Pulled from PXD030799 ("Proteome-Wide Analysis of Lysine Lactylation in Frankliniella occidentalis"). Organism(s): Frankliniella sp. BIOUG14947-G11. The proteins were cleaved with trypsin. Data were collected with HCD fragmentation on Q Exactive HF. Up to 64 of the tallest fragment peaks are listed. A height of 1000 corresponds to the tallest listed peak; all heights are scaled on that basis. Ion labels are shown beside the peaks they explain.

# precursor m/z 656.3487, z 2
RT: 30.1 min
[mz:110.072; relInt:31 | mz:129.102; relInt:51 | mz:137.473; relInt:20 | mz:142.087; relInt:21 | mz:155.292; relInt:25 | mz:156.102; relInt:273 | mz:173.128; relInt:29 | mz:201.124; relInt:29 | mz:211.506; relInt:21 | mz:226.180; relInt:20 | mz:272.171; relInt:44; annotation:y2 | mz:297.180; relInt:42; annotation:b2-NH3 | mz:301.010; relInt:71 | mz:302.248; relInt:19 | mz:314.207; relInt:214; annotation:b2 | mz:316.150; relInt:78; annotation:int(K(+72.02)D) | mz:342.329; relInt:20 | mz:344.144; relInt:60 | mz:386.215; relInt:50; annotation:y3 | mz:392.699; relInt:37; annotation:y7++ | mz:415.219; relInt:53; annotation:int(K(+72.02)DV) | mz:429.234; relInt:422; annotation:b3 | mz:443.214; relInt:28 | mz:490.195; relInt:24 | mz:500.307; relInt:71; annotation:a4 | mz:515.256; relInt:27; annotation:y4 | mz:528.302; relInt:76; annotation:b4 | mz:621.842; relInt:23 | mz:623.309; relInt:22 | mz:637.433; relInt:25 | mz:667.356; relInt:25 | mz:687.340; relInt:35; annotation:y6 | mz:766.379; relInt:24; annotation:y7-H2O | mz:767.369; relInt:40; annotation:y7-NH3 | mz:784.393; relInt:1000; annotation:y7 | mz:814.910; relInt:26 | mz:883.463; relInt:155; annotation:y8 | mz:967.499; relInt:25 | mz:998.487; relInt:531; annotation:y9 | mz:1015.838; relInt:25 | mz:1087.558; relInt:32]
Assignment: LK(+72.02)DVPTAENPR, high
Modifications: lactylation on K2; Molecular formula: C56H94N16O20; Calculated monoisotopic mass: 1310.6830 Da; Precursor mass error: -0.1 ppm; Intensity explained: 75%; Bonds covered: 7 of 10; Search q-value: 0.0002; Neutral mass: 1310.683 Da; Order not shown by the fragments: L1-K2, T6-A7, P10-R11